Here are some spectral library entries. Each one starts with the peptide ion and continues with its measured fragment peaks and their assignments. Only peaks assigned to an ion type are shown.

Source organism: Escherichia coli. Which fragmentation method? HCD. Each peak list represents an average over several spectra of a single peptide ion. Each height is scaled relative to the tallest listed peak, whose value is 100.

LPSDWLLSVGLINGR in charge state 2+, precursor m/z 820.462
(159.09 7) Imm-W
(175.12 7) y1
(183.15 12) a2
(185.09 5) int PS
(211.14 10) b2
(232.14 5) y2
(282.11 7) int PSD-18
(298.18 5) b3
(300.12 37) int PSD
(300.17 6) int WL
(346.18 11) y3
(389.15 5) int SDW
(413.20 21) b4
(415.20 5) int DWL
(459.27 10) y4
(486.20 22) int PSDW
(571.29 28) a5
(581.27 7) b5-18
(599.28 34) b5
(629.37 54) y6
(684.37 16) a6
(694.36 5) b6-18
(712.37 22) b6
(728.44 29) y7
(763.92 9) y14(2+)
(797.46 5) y8-18
(798.45 5) y8-17
(811.46 4) precursor-18(2+)
(815.47 97) y8
(928.56 100) y9
(1041.64 53) y10
(1227.72 24) y11
(1342.75 12) y12
(1429.78 24) y13
P(correct): 0.99

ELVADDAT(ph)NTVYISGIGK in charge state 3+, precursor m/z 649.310
(204.13 53) y2
(215.14 76) a2
(225.12 14) b2-18
(243.13 100) b2
(286.14 16) int VAD
(324.19 35) b3-18
(342.20 33) b3
(374.24 21) y4
(401.17 8) int VADD
(413.24 8) b4
(461.27 72) y5
(574.35 28) y6
(625.28 8) b6-18
(737.42 53) y7
(836.49 14) y8
(937.54 16) y9
(1051.58 25) y10
P(correct): 0.95